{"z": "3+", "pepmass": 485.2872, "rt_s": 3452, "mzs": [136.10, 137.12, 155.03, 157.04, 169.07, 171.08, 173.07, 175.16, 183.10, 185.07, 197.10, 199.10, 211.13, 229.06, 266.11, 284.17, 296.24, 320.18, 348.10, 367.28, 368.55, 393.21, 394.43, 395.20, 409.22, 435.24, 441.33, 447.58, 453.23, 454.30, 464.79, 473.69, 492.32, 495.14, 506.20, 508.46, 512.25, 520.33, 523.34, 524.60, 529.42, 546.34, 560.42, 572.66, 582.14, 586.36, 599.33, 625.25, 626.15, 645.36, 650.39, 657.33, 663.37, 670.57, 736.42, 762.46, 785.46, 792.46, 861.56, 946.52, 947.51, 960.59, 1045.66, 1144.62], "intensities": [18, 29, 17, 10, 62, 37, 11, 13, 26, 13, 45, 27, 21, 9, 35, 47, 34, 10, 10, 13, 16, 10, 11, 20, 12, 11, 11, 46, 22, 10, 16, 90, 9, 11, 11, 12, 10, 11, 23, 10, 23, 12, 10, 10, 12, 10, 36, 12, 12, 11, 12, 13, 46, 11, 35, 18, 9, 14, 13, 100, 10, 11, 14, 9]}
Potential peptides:
- LPVVVPLHSLDEK(+8): 0.99
Modified residues: a heavy SILAC label on K13
Chemical formula: C61[13C]6H112N14[15N]2O19
Mass error: -2.3 ppm
Bond coverage: 10 of 12
Organism: Homo sapiens
Observed mass: 1452.840 Da
Residues the ladder does not order: P6-L7, L10-D11
Explained peaks: 137.12 = y1-H2O, 155.03 = y1, 183.10 = a2, 211.13 = b2, 284.17 = y2, 368.55 = y6^2, 409.22 = b4, 447.58 = y12^3, 473.69 = y8^2, 508.46 = b5, 512.25 = y4, 523.34 = y9^2, 599.33 = y5, 650.39 = b12^2, 736.42 = y6, 946.52 = y8, 947.51 = y8 isotope, 1045.66 = y9, 1144.62 = y10

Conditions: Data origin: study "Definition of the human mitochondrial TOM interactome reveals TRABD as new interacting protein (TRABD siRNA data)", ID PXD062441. The origin of the sample is Homo sapiens. Sample conditions: strain: HEK293 Flp-In T-REx; material: whole cell lysate; medium: SILAC DMEM high glucose with 10% dialyzed FBS; time: 72 h after siRNA transfection; silac mix: TRABD siRNA versus non-targeting siRNA. Protein cleavage by trypsin. Fragmentation by HCD; spectra measured on Orbitrap Ascend. Expect fragment mass errors of up to 0.5 m/z.